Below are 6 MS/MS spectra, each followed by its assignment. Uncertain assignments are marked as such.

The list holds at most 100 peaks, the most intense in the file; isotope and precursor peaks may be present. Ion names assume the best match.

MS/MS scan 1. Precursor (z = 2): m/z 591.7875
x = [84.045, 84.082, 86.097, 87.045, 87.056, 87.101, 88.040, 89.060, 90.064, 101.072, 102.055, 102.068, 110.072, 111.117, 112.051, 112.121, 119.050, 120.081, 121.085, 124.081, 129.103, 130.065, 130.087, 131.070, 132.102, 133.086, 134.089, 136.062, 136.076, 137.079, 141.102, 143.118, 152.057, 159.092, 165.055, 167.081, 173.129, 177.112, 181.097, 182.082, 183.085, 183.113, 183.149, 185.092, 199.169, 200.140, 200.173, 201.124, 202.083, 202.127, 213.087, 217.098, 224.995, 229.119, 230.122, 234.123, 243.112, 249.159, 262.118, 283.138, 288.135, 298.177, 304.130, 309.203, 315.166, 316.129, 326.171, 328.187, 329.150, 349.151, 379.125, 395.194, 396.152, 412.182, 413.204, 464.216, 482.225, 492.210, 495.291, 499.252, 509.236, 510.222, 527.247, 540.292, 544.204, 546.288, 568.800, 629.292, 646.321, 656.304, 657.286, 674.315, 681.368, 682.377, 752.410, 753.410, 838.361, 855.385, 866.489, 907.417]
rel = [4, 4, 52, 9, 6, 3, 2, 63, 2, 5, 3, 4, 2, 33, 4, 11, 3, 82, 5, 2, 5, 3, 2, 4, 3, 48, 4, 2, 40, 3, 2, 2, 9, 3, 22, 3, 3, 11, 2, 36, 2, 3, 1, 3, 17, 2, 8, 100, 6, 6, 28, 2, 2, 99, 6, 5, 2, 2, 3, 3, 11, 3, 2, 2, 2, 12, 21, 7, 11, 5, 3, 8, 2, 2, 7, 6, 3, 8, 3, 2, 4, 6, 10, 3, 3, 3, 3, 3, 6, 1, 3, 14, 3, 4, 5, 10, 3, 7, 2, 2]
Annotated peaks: nothing assigned
Likeliest peptide: no confident match

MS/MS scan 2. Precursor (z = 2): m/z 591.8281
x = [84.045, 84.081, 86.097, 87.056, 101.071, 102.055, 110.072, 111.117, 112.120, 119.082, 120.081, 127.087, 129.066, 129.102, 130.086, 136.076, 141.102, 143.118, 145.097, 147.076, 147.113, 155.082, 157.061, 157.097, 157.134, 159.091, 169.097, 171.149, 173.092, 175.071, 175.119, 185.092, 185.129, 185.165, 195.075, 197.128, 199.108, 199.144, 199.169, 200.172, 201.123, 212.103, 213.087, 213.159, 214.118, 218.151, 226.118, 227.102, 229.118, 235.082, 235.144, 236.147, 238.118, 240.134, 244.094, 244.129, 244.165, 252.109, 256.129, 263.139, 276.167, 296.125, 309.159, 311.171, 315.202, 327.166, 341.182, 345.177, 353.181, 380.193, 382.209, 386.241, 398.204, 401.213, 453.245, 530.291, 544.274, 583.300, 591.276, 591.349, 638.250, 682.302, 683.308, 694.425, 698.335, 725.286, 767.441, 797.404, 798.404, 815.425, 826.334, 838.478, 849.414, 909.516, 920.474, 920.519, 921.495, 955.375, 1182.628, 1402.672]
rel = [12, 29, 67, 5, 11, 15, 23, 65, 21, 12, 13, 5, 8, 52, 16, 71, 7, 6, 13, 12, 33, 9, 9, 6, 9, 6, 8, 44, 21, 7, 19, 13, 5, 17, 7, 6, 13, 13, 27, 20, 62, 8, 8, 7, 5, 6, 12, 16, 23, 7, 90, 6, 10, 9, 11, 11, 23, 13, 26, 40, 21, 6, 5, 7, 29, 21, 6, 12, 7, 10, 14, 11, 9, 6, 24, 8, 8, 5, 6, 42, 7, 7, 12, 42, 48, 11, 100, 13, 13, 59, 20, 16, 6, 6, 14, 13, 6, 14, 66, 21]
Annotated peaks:
ion	m/z
y1 +K	147.113
y2 +A	218.151
y3 +P	315.202
y4 +A	386.241
y9	767.441
y10 +A	838.478
y11 +A	909.516
b2 +AT	173.092
b4 +TA	345.177
y1-H2O	129.102
y1-NH3	130.086
y2-NH3	201.123
b2-H2O	155.082
b3-H2O	256.129
b4-H2O	327.166
b5-H2O	398.204
a2	145.097
int. AAA	214.118
int. TAA-H2O	226.118
int. AAP	240.134
int. TAA	244.129
int. AAPA	311.171
int. TAAP	341.182
int. PAAAA	382.209
int. PAAAAA	453.245
imm. K-NH3	84.081
Likeliest peptide: ATTAAPAAAAAPAK 0.99
Modifications: none | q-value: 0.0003 | From protein: Large ribosomal subunit protein uL10 (Rplp0, P14869)

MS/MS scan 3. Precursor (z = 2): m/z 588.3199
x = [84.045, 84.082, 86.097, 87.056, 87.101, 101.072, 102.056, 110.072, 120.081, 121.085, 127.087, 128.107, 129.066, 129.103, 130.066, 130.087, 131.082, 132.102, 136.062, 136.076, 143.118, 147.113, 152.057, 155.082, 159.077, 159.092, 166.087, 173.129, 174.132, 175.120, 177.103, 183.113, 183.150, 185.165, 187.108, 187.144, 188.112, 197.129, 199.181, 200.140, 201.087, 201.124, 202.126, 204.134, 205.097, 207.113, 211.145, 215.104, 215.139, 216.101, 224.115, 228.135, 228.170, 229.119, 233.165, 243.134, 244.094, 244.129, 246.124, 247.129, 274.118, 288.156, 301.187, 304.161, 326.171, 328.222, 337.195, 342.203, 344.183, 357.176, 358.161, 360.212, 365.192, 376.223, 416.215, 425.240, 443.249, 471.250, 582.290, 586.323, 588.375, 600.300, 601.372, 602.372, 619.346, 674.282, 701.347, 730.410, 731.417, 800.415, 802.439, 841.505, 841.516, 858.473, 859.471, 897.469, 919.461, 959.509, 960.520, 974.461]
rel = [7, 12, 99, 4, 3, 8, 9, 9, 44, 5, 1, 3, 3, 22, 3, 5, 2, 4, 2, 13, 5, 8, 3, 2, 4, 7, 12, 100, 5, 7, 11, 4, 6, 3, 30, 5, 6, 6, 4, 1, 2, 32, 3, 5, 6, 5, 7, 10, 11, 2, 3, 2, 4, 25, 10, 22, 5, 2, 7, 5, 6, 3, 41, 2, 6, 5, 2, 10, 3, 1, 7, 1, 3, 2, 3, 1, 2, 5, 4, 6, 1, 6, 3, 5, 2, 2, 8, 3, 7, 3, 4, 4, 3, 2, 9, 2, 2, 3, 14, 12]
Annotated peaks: nothing assigned
Likeliest peptide: unknown

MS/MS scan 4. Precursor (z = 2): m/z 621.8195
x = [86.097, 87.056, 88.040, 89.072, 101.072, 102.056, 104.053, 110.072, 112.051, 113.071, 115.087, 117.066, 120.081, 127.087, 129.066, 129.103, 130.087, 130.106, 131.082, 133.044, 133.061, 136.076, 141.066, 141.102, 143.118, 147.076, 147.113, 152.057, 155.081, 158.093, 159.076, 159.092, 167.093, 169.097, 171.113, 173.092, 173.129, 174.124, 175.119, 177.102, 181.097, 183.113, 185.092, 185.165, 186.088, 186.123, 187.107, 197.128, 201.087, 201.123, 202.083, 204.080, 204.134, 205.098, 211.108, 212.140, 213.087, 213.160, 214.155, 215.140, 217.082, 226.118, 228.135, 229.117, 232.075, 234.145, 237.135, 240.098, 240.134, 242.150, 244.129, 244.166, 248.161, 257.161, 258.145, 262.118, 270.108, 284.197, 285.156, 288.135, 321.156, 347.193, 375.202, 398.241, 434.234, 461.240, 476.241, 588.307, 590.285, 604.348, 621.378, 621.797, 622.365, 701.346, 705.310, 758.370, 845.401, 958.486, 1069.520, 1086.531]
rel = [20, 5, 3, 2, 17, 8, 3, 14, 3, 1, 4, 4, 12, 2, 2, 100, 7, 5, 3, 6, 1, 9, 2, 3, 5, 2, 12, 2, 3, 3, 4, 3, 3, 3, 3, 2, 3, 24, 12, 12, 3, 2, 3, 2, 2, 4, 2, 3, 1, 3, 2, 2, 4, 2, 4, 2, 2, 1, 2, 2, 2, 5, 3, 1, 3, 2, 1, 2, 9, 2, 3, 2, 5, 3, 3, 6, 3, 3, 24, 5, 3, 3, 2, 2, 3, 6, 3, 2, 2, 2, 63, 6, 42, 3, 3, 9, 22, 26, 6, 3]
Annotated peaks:
ion	m/z
y1 +K	147.113
y3 +AE	347.193
y6 +PQE	701.346
y7 +G	758.370
y8 +S	845.401
y9 +L	958.486
b2 +(+57.02)-VQ	285.156
b3 +L	398.241
y1-NH3	130.087
y2-H2O	258.145
y10-NH3	1069.520
a1	129.103
a2	257.161
int. GP-CO	127.087
int. GP	155.081
int. EA-CO	173.092
int. LS-CO	173.129
int. LS-H2O	183.113
int. EA	201.087
int. LS	201.123
int. QL-CO	214.155
int. PQ	226.118
int. QL	242.150
imm. L/I	86.097
imm. Q	101.072
imm. E	102.056
a1 M+1	130.106
Likeliest peptide: (+57.02)-VQLSGPQEAEK 0.75

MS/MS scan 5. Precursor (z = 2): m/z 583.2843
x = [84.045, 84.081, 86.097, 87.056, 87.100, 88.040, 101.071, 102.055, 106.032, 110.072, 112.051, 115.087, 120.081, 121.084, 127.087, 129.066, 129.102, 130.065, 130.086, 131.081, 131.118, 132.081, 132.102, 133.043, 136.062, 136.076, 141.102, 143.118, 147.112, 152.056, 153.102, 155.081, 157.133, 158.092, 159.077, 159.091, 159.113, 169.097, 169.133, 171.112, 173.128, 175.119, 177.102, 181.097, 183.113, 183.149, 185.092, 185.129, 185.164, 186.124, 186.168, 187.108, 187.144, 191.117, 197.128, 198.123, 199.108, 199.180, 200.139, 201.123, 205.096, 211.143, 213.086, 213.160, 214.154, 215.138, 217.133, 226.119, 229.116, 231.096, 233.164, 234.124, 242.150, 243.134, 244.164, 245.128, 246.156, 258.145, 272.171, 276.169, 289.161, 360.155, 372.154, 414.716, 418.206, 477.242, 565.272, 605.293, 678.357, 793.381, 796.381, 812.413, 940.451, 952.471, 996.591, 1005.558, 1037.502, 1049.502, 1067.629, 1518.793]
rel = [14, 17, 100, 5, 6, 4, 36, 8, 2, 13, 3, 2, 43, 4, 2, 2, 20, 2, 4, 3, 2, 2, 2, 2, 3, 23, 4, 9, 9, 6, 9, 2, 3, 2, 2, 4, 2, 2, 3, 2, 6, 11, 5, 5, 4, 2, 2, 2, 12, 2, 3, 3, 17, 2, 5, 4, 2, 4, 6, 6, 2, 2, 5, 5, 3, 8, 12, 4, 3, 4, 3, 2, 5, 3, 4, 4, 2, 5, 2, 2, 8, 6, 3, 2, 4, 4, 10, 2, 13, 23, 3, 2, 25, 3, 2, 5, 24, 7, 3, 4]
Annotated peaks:
ion	m/z
y1 +R	175.119
y2 +N	289.161
y3 +E	418.206
y4 +F	565.272
y5 +L	678.357
y6 +D	793.381
y7 +F	940.451
y8 +P	1037.502
b1 +(+57.02)-A	129.066
b2 +P	226.119
y1-NH3	158.092
a1	101.071
a2	198.123
int. DL-CO	201.123
int. PF-CO	217.133
int. DL	229.116
int. PF	245.128
int. PFD	360.155
imm. E-H2O	84.045
imm. L/I	86.097
imm. N	87.056
imm. D	88.040
imm. E	102.055
imm. F	120.081
imm. L/I M+1	87.100
imm. F M+1	121.084
Likeliest peptide: (+57.02)-APFDLFENR 0.85
Modifications: carbamidomethylation on the N-terminus | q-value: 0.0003 | From protein: Heat shock protein HSP 90-alpha (Hsp90aa1, P07901)

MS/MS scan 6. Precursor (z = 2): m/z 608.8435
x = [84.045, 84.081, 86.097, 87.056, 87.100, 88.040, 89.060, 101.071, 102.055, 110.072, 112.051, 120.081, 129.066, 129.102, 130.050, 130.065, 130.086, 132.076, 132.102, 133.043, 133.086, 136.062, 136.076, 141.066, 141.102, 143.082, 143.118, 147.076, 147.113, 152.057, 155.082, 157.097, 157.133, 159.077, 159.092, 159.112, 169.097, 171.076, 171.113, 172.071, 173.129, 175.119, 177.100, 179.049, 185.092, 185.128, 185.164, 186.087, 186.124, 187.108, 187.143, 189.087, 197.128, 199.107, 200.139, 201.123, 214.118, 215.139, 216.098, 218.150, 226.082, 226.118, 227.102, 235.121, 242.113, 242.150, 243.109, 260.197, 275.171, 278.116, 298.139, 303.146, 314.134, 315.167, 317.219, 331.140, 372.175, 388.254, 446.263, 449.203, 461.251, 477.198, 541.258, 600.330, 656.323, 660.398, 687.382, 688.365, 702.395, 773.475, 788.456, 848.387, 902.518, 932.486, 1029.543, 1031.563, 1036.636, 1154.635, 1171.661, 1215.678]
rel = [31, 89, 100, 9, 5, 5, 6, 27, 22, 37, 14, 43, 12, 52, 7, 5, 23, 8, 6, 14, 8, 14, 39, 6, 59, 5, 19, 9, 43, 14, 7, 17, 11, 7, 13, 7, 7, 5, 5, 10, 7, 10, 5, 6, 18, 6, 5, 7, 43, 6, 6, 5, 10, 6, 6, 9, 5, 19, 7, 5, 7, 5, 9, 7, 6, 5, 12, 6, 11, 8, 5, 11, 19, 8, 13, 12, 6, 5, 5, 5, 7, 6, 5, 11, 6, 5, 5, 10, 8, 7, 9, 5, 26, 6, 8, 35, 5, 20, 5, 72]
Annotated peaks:
ion	m/z
y1 +K	147.113
y2 +I	260.197
y3 +G	317.219
y4 +E	446.263
y6 +TL	660.398
y7 +L	773.475
y8 +E	902.518
y9 +E	1031.563
b1 +(+57.02)-K	186.124
b2 +E	315.167
y1-H2O	129.102
y1-NH3	130.086
b2-NH3	298.139
precursor-NH3 2+	600.330
int. EEL	372.175
imm. E-H2O	84.045
imm. K-NH3	84.081
imm. L/I	86.097
imm. E	102.055
imm. L/I M+1	87.100
Likeliest peptide: (+57.02)-KEELTLEGIK 0.80; or K(+57.02)EELTLEGIK 0.10
Too few site-determining ions to place the modification firmly.
From protein: Eukaryotic initiation factor 4A-II (Eif4a2, P10630)

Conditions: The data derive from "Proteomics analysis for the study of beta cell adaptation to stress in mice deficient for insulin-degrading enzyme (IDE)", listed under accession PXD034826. Sample organism: Mus musculus. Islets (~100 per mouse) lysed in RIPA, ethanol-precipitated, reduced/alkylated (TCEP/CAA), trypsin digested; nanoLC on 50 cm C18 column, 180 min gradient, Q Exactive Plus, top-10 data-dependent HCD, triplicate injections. The proteins were cleaved with trypsin. Processing: isotope clusters collapsed and converted to charge 1; other peaks left as measured.